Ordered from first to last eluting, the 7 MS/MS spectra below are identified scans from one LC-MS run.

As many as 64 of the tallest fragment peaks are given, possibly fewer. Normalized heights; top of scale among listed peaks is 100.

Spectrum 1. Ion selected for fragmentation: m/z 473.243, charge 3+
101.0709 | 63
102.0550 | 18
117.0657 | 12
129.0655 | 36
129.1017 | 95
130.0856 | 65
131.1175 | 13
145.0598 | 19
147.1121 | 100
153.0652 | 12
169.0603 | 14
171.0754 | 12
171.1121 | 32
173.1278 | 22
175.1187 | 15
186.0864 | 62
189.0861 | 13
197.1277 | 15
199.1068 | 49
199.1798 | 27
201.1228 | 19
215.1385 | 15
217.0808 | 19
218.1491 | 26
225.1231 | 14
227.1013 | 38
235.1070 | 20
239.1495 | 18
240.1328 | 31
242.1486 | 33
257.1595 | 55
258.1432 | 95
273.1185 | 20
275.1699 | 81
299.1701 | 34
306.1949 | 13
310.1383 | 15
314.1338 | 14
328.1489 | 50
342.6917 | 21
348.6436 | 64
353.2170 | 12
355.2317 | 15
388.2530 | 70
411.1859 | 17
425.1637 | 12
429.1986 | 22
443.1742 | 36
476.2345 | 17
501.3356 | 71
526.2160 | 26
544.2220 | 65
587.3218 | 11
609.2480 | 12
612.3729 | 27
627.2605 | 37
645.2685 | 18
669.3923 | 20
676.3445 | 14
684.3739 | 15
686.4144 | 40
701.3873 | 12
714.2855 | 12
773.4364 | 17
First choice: TPETDTSGQLIQK, 0.85; or PTETDTSGQLIQK, 0.10
The order of two neighbouring residues is in doubt.
Mods: none; Order taken from the database: T1-P2, G8-Q9
Peak assignments, assuming the first:
101.0709 | 63 Imm-Q
102.0550 | 18 Imm-E
117.0657 | 12 internal SG-CO
129.0655 | 36 unassigned
129.1017 | 95 y1-H2O
130.0856 | 65 y1-NH3
131.1175 | 13 unassigned
145.0598 | 19 internal SG
147.1121 | 100 y1
153.0652 | 12 unassigned
169.0603 | 14 unassigned
171.0754 | 12 internal TS-H2O
171.1121 | 32 a2
173.1278 | 22 unassigned
175.1187 | 15 unassigned
186.0864 | 62 internal GQ
189.0861 | 13 internal TS
197.1277 | 15 unassigned
199.1068 | 49 b2
199.1798 | 27 unassigned
201.1228 | 19 unassigned
215.1385 | 15 unassigned
217.0808 | 19 internal TD
218.1491 | 26 unassigned
225.1231 | 14 unassigned
227.1013 | 38 internal PE
235.1070 | 20 unassigned
239.1495 | 18 unassigned
240.1328 | 31 unassigned
242.1486 | 33 internal QL
257.1595 | 55 y2-H2O
258.1432 | 95 y2-NH3
273.1185 | 20 internal SGQ
275.1699 | 81 y2
299.1701 | 34 internal GQL
306.1949 | 13 unassigned
310.1383 | 15 b3-H2O
314.1338 | 14 unassigned
328.1489 | 50 b3
342.6917 | 21 unassigned
348.6436 | 64 unassigned
353.2170 | 12 unassigned
355.2317 | 15 internal QLI
388.2530 | 70 y3
411.1859 | 17 b4-H2O
425.1637 | 12 unassigned
429.1986 | 22 b4
443.1742 | 36 internal PETD
476.2345 | 17 unassigned
501.3356 | 71 y4
526.2160 | 26 b5-H2O
544.2220 | 65 b5
587.3218 | 11 unassigned
609.2480 | 12 unassigned
612.3729 | 27 y5-NH3
627.2605 | 37 b6-H2O
645.2685 | 18 b6
669.3923 | 20 y6-NH3
676.3445 | 14 unassigned
684.3739 | 15 unassigned
686.4144 | 40 y6
701.3873 | 12 unassigned
714.2855 | 12 b7-H2O
773.4364 | 17 unassigned

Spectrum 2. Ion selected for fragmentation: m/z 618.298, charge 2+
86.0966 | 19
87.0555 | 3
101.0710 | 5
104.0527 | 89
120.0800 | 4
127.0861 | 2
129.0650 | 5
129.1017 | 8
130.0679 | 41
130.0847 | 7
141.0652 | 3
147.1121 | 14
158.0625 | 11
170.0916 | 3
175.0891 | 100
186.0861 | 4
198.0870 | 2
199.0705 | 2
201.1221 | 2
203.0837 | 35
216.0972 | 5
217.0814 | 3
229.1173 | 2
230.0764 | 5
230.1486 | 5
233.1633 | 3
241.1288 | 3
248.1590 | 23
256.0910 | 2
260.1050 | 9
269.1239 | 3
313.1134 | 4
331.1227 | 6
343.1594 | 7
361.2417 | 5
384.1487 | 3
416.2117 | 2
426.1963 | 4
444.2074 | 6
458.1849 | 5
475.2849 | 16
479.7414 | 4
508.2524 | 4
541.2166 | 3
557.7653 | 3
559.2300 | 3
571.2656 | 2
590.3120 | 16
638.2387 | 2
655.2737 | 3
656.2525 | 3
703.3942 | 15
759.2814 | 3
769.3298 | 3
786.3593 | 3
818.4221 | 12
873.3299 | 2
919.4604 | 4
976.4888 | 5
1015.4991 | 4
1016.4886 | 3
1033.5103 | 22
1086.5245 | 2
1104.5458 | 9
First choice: MAGGTDIDNITK, 0.99
Mods: none; Order taken from the database: none
Peak assignments:
86.0966 | 19 Imm-L/I
87.0555 | 3 Imm-N
101.0710 | 5 internal AG-CO
104.0527 | 89 Imm-M
120.0800 | 4 unassigned
127.0861 | 2 unassigned
129.0650 | 5 internal AG
129.1017 | 8 y1-H2O
130.0679 | 41 unassigned
130.0847 | 7 y1-NH3
141.0652 | 3 unassigned
147.1121 | 14 y1
158.0625 | 11 unassigned
170.0916 | 3 unassigned
175.0891 | 100 a2
186.0861 | 4 internal AGG
198.0870 | 2 internal GGT-H2O
199.0705 | 2 internal TD-H2O
201.1221 | 2 internal DI-CO
203.0837 | 35 b2
216.0972 | 5 internal GGT
217.0814 | 3 internal TD
229.1173 | 2 internal DI
230.0764 | 5 internal DN
230.1486 | 5 y2-H2O
233.1633 | 3 unassigned
241.1288 | 3 unassigned
248.1590 | 23 y2
256.0910 | 2 unassigned
260.1050 | 9 b3
269.1239 | 3 unassigned
313.1134 | 4 unassigned
331.1227 | 6 internal GGTD
343.1594 | 7 internal IDN
361.2417 | 5 y3
384.1487 | 3 unassigned
416.2117 | 2 unassigned
426.1963 | 4 unassigned
444.2074 | 6 internal DNIT
458.1849 | 5 internal DIDN
475.2849 | 16 y4
479.7414 | 4 y9-H2O++
508.2524 | 4 y10-H2O++
541.2166 | 3 unassigned
557.7653 | 3 unassigned
559.2300 | 3 unassigned
571.2656 | 2 unassigned
590.3120 | 16 y5
638.2387 | 2 unassigned
655.2737 | 3 unassigned
656.2525 | 3 unassigned
703.3942 | 15 y6
759.2814 | 3 unassigned
769.3298 | 3 unassigned
786.3593 | 3 unassigned
818.4221 | 12 y7
873.3299 | 2 unassigned
919.4604 | 4 y8
976.4888 | 5 y9
1015.4991 | 4 y10-H2O
1016.4886 | 3 y10-NH3
1033.5103 | 22 y10
1086.5245 | 2 unassigned
1104.5458 | 9 y11

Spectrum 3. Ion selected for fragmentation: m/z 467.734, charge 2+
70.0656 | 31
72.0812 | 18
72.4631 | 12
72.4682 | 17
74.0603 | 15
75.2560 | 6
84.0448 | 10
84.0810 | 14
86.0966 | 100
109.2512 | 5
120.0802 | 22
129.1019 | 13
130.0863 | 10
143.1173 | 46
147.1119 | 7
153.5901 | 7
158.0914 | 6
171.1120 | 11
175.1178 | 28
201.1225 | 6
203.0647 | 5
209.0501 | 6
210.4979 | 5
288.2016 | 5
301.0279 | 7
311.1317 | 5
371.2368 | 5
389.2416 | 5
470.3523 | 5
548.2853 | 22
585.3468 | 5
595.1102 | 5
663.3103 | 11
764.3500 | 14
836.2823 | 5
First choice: GLTDEMLR, 0.99
Mods: none; Order taken from the database: G1-L2, E5-M6
Peak assignments:
70.0656 | 31 unassigned
72.0812 | 18 unassigned
72.4631 | 12 unassigned
72.4682 | 17 unassigned
74.0603 | 15 Imm-T
75.2560 | 6 unassigned
84.0448 | 10 Imm-E-H2O
84.0810 | 14 unassigned
86.0966 | 100 Imm-L/I
109.2512 | 5 unassigned
120.0802 | 22 unassigned
129.1019 | 13 unassigned
130.0863 | 10 unassigned
143.1173 | 46 a2
147.1119 | 7 unassigned
153.5901 | 7 unassigned
158.0914 | 6 y1-NH3
171.1120 | 11 b2
175.1178 | 28 y1
201.1225 | 6 unassigned
203.0647 | 5 unassigned
209.0501 | 6 unassigned
210.4979 | 5 unassigned
288.2016 | 5 y2
301.0279 | 7 unassigned
311.1317 | 5 unassigned
371.2368 | 5 unassigned
389.2416 | 5 unassigned
470.3523 | 5 unassigned
548.2853 | 22 y4
585.3468 | 5 unassigned
595.1102 | 5 unassigned
663.3103 | 11 y5
764.3500 | 14 y6
836.2823 | 5 unassigned

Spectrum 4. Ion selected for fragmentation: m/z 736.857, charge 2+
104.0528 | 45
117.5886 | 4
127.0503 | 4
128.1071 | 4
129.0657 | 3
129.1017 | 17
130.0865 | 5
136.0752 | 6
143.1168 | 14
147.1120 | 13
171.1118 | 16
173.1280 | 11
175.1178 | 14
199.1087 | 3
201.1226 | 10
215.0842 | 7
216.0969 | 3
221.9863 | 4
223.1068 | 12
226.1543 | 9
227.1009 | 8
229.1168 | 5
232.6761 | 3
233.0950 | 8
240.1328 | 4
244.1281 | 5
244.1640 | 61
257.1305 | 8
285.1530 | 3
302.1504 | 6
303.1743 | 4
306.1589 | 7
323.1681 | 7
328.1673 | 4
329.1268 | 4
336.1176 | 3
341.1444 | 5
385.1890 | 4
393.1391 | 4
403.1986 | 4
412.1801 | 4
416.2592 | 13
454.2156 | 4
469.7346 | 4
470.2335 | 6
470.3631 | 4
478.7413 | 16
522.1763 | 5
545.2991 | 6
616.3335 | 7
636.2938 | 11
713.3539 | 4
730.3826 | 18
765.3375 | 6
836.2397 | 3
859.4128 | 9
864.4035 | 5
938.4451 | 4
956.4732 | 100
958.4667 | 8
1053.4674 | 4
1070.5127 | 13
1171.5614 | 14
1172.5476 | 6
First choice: GLMTNPENAELQR, 0.99
Mods: none; Order taken from the database: G1-L2
Peak assignments:
104.0528 | 45 Imm-M
117.5886 | 4 unassigned
127.0503 | 4 unassigned
128.1071 | 4 unassigned
129.0657 | 3 unassigned
129.1017 | 17 unassigned
130.0865 | 5 unassigned
136.0752 | 6 unassigned
143.1168 | 14 a2
147.1120 | 13 unassigned
171.1118 | 16 b2
173.1280 | 11 unassigned
175.1178 | 14 y1
199.1087 | 3 unassigned
201.1226 | 10 unassigned
215.0842 | 7 internal MT-H2O
216.0969 | 3 internal TN
221.9863 | 4 unassigned
223.1068 | 12 unassigned
226.1543 | 9 unassigned
227.1009 | 8 internal PE
229.1168 | 5 unassigned
232.6761 | 3 unassigned
233.0950 | 8 internal MT
240.1328 | 4 unassigned
244.1281 | 5 unassigned
244.1640 | 61 unassigned
257.1305 | 8 unassigned
285.1530 | 3 unassigned
302.1504 | 6 b3
303.1743 | 4 y2
306.1589 | 7 unassigned
323.1681 | 7 unassigned
328.1673 | 4 unassigned
329.1268 | 4 unassigned
336.1176 | 3 unassigned
341.1444 | 5 internal NPE
385.1890 | 4 b4-H2O
393.1391 | 4 unassigned
403.1986 | 4 b4
412.1801 | 4 internal PENA
416.2592 | 13 y3
454.2156 | 4 unassigned
469.7346 | 4 y8-H2O++
470.2335 | 6 y8-NH3++
470.3631 | 4 unassigned
478.7413 | 16 y8++
522.1763 | 5 unassigned
545.2991 | 6 y4
616.3335 | 7 y5
636.2938 | 11 unassigned
713.3539 | 4 y6-NH3
730.3826 | 18 y6
765.3375 | 6 unassigned
836.2397 | 3 unassigned
859.4128 | 9 y7
864.4035 | 5 unassigned
938.4451 | 4 unassigned
956.4732 | 100 y8
958.4667 | 8 unassigned
1053.4674 | 4 unassigned
1070.5127 | 13 y9
1171.5614 | 14 y10
1172.5476 | 6 unassigned

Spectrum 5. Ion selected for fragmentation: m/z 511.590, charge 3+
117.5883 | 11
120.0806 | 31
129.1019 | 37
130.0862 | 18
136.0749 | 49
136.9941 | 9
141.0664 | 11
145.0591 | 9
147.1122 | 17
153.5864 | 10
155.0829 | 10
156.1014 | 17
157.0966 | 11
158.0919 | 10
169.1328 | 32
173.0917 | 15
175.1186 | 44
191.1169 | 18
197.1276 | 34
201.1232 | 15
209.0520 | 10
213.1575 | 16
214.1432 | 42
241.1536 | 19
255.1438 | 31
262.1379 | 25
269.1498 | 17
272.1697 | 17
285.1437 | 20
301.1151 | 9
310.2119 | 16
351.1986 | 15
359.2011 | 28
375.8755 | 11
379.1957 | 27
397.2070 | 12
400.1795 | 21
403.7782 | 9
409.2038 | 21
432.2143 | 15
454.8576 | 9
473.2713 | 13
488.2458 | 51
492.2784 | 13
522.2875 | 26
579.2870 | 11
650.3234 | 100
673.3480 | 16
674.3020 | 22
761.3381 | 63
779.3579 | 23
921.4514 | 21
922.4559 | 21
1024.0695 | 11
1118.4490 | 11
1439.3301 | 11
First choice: EAPVLYVSGEESPR, 0.99
Mods: none; Order taken from the database: E1-V4, L5-Y6, G9-E10
Peak assignments:
117.5883 | 11 unassigned
120.0806 | 31 unassigned
129.1019 | 37 unassigned
130.0862 | 18 unassigned
136.0749 | 49 Imm-Y
136.9941 | 9 unassigned
141.0664 | 11 unassigned
145.0591 | 9 unassigned
147.1122 | 17 unassigned
153.5864 | 10 unassigned
155.0829 | 10 unassigned
156.1014 | 17 unassigned
157.0966 | 11 unassigned
158.0919 | 10 y1-NH3
169.1328 | 32 unassigned
173.0917 | 15 a2
175.1186 | 44 y1
191.1169 | 18 unassigned
197.1276 | 34 unassigned
201.1232 | 15 unassigned
209.0520 | 10 unassigned
213.1575 | 16 unassigned
214.1432 | 42 unassigned
241.1536 | 19 unassigned
255.1438 | 31 y2-NH3
262.1379 | 25 unassigned
269.1498 | 17 unassigned
272.1697 | 17 y2
285.1437 | 20 unassigned
301.1151 | 9 unassigned
310.2119 | 16 internal PVL
351.1986 | 15 unassigned
359.2011 | 28 y3
375.8755 | 11 unassigned
379.1957 | 27 b4-H2O
397.2070 | 12 b4
400.1795 | 21 unassigned
403.7782 | 9 unassigned
409.2038 | 21 unassigned
432.2143 | 15 unassigned
454.8576 | 9 unassigned
473.2713 | 13 internal PVLY
488.2458 | 51 y4
492.2784 | 13 b5-H2O
522.2875 | 26 unassigned
579.2870 | 11 unassigned
650.3234 | 100 unassigned
673.3480 | 16 b6
674.3020 | 22 y6
761.3381 | 63 y7
779.3579 | 23 unassigned
921.4514 | 21 unassigned
922.4559 | 21 unassigned
1024.0695 | 11 unassigned
1118.4490 | 11 unassigned
1439.3301 | 11 unassigned

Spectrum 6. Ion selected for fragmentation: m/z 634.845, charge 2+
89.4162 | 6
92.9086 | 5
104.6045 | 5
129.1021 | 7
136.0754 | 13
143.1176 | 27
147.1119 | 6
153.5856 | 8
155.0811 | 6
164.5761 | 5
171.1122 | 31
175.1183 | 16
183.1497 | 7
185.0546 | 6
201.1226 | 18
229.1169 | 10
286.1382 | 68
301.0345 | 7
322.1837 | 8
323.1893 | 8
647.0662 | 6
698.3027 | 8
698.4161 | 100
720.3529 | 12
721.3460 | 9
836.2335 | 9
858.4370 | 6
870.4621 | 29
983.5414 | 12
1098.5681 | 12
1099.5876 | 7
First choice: VADLGDPLLAER, 0.90
Mods: none; Order taken from the database: V1-A2, G5-D6, P7-E11
Peak assignments:
89.4162 | 6 unassigned
92.9086 | 5 unassigned
104.6045 | 5 unassigned
129.1021 | 7 unassigned
136.0754 | 13 unassigned
143.1176 | 27 a2
147.1119 | 6 unassigned
153.5856 | 8 unassigned
155.0811 | 6 unassigned
164.5761 | 5 unassigned
171.1122 | 31 b2
175.1183 | 16 y1
183.1497 | 7 unassigned
185.0546 | 6 unassigned
201.1226 | 18 internal DL-CO
229.1169 | 10 internal DL
286.1382 | 68 b3
301.0345 | 7 unassigned
322.1837 | 8 unassigned
323.1893 | 8 unassigned
647.0662 | 6 unassigned
698.3027 | 8 unassigned
698.4161 | 100 y6
720.3529 | 12 unassigned
721.3460 | 9 unassigned
836.2335 | 9 unassigned
858.4370 | 6 unassigned
870.4621 | 29 y8
983.5414 | 12 y9
1098.5681 | 12 y10
1099.5876 | 7 unassigned

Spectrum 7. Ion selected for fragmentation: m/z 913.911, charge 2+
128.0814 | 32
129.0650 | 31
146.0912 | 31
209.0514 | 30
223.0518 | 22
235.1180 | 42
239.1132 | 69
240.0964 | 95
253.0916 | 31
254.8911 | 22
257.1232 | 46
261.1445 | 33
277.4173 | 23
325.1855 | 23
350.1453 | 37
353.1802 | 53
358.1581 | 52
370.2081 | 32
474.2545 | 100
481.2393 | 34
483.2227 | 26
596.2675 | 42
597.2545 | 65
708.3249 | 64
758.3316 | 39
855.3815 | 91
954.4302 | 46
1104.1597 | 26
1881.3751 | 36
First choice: QQLEDMLNPHDSSALE, 0.90
Mods: none; Order taken from the database: E4-N8, H10-A14, L15-E16
Peak assignments:
128.0814 | 32 unassigned
129.0650 | 31 unassigned
146.0912 | 31 unassigned
209.0514 | 30 unassigned
223.0518 | 22 unassigned
235.1180 | 42 internal PH
239.1132 | 69 b2-H2O
240.0964 | 95 b2-NH3
253.0916 | 31 internal HD
254.8911 | 22 unassigned
257.1232 | 46 b2
261.1445 | 33 y2
277.4173 | 23 unassigned
325.1855 | 23 internal LNP
350.1453 | 37 internal PHD
353.1802 | 53 b3-NH3
358.1581 | 52 internal LED
370.2081 | 32 b3
474.2545 | 100 unassigned
481.2393 | 34 b4-H2O
483.2227 | 26 unassigned
596.2675 | 42 b5-H2O
597.2545 | 65 b5-NH3
708.3249 | 64 unassigned
758.3316 | 39 y7
855.3815 | 91 y8
954.4302 | 46 b8-H2O
1104.1597 | 26 unassigned
1881.3751 | 36 unassigned

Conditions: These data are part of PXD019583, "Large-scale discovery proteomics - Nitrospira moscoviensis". Derived from Nitrospira moscoviensis. Recorded for this sample: run type: fraction series; strain: M-1; genome: NZ_CP011801.1; material: cells; medium: NOB mineral salts medium with nitrite; setting: membrane bioreactor, steady state; extract: soluble protein fraction, high pH reversed-phase fractionated; fraction: high pH fraction 2. Protease: trypsin. The data come from Q Exactive.